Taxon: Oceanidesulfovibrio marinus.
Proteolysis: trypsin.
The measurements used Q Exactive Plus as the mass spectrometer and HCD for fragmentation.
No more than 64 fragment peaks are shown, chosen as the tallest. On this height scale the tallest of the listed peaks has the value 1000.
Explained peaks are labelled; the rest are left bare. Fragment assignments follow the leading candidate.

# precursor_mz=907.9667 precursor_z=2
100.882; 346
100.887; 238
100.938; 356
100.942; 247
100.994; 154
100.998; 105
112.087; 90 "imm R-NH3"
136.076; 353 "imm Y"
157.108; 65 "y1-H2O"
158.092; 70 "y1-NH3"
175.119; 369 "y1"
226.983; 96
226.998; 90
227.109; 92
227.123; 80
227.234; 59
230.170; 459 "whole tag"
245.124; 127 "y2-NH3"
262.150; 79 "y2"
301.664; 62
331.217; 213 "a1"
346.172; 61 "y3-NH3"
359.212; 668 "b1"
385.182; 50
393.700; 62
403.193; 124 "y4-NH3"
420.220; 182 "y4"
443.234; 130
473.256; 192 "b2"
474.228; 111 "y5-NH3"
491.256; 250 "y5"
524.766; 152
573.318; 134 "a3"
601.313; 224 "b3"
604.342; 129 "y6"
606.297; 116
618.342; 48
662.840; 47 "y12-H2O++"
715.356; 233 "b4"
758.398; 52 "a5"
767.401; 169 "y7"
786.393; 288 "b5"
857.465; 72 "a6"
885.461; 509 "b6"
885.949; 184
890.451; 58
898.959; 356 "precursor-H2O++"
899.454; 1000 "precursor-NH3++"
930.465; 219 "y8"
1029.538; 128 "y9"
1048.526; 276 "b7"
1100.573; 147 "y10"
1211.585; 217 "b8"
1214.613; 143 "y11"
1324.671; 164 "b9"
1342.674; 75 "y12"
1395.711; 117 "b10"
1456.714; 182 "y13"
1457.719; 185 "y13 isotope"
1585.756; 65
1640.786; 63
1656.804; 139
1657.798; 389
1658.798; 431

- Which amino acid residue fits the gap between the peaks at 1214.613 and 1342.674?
  A gap of 128.061 fits glutamine (Q), residue mass 128.059.

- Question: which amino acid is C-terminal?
  Arginine, symbol R.

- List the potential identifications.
  [TMT6plex]-ENQNAVYYIAGTSR (99%)

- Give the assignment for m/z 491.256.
  That peak, m/z 491.256, is y5: the last 5 residues (AGTSR), charge 1+.